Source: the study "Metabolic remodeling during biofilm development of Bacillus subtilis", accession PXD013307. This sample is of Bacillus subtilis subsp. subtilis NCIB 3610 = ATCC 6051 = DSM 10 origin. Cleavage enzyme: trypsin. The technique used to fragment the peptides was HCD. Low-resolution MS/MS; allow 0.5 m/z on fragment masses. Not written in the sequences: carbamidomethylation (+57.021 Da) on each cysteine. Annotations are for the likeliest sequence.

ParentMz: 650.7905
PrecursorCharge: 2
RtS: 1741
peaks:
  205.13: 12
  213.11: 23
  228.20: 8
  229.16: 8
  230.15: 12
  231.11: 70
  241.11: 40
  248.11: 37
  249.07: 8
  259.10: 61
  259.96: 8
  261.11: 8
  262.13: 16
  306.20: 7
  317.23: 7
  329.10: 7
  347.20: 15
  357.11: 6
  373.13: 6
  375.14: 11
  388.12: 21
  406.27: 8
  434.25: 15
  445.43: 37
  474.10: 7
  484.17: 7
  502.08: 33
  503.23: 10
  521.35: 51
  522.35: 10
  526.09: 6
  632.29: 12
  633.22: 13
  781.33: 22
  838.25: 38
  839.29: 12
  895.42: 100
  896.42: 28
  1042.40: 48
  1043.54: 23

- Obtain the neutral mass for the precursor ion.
  First m/z − 1.00728, then × 2: 1299.566 Da.

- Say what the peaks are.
  248.11 y2 +TK, 347.20 y3 +V, 434.25 y4 +S, 521.35 y5 +S, 781.33 y7 +ME, 838.25 y8 +G, 895.42 y9 +G, 1042.40 y10 +F, 259.10 b2 +EE, 406.27 b3 +F, 230.15 y2-H2O, 329.10 y3-H2O, 632.29 y6-H2O, 241.11 b2-H2O, 388.12 b3-H2O, 502.08 b5-H2O, 633.22 b6-H2O, 231.11 a2, 522.35 y5 iso1, 839.29 y8 iso1, 896.42 y9 iso1, 1043.54 y10 iso1

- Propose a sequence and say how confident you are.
  EEFGGMESSVTK 0.99

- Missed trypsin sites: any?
  Missed cleavages: none.

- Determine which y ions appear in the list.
  y2, y3, y4, y5, y7, y8, y9 and y10.